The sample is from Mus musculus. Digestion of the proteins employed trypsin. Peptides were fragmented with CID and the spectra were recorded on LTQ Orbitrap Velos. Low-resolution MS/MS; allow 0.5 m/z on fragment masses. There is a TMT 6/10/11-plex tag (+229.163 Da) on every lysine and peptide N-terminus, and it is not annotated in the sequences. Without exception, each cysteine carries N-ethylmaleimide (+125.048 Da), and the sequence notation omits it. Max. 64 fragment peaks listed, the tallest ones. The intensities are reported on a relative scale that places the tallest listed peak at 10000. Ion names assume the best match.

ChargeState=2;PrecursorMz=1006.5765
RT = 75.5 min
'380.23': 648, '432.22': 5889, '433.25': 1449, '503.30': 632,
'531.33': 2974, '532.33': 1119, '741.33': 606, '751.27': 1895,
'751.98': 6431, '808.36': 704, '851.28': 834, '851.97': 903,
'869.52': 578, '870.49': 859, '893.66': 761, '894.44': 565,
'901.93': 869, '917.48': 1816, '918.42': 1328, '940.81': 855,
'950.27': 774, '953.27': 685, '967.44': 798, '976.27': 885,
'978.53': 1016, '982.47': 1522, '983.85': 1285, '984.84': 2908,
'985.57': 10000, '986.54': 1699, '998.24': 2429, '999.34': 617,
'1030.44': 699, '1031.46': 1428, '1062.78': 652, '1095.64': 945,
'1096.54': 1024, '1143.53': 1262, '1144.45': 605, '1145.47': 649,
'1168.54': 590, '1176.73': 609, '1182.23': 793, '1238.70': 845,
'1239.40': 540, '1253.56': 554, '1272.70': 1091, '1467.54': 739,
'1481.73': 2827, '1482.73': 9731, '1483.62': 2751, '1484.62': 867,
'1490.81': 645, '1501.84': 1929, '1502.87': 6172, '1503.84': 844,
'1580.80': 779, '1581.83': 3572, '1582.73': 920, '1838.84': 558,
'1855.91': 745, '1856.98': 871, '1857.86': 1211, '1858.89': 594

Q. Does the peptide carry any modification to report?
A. No modification to report.

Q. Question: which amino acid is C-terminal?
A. Arginine, written R.

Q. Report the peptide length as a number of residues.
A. Its length is 16 residues.

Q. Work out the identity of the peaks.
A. 917.48 = y8+; 1030.44 = y9+ +L; 1143.53 = y10+ +L; 1481.73 = y13+ +PIQ; 1580.80 = y14+ +V; 432.22 = b2+ +SD; 531.33 = b3+ +V; 869.52 = b6+ +PIQ; 982.47 = b7+ +L; 1095.64 = b8+ +L; 851.28 = b6-H2O+; 503.30 = a3+; 433.25 = b2+ isotope; 532.33 = b3+ isotope; 918.42 = y8+ isotope; 1144.45 = y10+ isotope

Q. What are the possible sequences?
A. SDVPIQLLSATNQIQR
Match probability: 99%

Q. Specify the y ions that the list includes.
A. y8, y9, y10, y13 and y14.

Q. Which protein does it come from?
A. Rho guanine nucleotide exchange factor 18 (Arhgef18, Q6P9R4), residues 1259 to 1274.

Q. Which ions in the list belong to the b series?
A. b2, b3, b6, b7 and b8.

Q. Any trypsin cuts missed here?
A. The peptide contains none.